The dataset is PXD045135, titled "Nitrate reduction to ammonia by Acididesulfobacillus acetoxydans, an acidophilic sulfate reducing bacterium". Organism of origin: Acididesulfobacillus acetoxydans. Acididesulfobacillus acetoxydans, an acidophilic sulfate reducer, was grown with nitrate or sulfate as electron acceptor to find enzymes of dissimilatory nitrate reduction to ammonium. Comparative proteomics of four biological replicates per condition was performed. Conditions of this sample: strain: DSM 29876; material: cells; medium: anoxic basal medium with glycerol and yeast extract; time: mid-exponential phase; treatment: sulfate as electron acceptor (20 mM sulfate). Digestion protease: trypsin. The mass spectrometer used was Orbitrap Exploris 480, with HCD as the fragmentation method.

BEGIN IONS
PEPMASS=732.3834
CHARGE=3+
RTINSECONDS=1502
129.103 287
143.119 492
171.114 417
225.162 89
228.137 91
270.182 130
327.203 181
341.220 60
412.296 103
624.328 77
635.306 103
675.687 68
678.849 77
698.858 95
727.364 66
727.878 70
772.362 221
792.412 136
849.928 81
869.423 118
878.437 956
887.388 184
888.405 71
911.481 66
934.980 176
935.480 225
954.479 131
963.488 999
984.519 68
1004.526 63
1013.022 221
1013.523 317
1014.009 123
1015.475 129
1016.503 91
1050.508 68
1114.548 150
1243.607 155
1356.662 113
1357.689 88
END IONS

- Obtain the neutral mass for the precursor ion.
  Using (m/z − 1.00728) × 3, the mass is 2194.128 Da.

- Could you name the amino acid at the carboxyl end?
  Lysine, i.e. K.

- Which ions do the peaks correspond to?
  y6+ (635.306), y7+ +H (772.362), y8+ +D (887.388), y9+ +K (1015.475), y10+ +V (1114.548), y11+ +E (1243.607), y12+ +L (1356.662), y12++ (678.849), y14++ +NL (792.412), y15++ +D (849.928), y16++ +G (878.437), y17++ +L (934.980), y18++ +G (963.488), y19++ +V (1013.022), y19+++ (675.687), b2+ +GL (171.114), b3+ +V (270.182), b4+ +G (327.203), y1-H2O+ (129.103), y16-H2O++ (869.423), y18-H2O++ (954.479), y19-NH3++ (1004.526), b20-NH3++ (1016.503), a2+ (143.119), int. NL (228.137), int. NLL (341.220), y17++ isotope (935.480), y19++ isotope (1013.523)

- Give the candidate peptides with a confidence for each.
  GLVGLGDNLLEVKDHGEQSSK [99%]